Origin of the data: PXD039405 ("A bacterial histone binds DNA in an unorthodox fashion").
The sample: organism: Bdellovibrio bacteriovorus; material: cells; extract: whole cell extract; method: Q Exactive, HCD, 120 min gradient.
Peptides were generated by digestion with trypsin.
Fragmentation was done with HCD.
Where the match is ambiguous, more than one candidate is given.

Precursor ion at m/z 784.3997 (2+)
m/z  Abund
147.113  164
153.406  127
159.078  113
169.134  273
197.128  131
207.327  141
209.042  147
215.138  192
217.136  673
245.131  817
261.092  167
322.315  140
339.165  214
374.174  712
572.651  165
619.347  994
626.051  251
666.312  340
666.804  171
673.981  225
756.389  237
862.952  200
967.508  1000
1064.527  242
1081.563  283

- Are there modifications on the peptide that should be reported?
  No reportable modification.

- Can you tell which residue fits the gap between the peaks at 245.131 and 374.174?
  It works out to 129.043, which fits glutamate (E) (residue mass 129.043).

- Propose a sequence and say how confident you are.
  #1 IMEINPNHPVFEK (confidence 0.99)

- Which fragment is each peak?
  y1 147.11, internal-PV-CO 169.13, internal-PV 197.13, a2 217.14, b2 245.13, internal-ME 261.09, b3 374.17, y5 619.35, y6 756.39, y8 967.51, y9-NH3 1064.53, y9 1081.56

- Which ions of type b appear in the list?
  b2 and b3.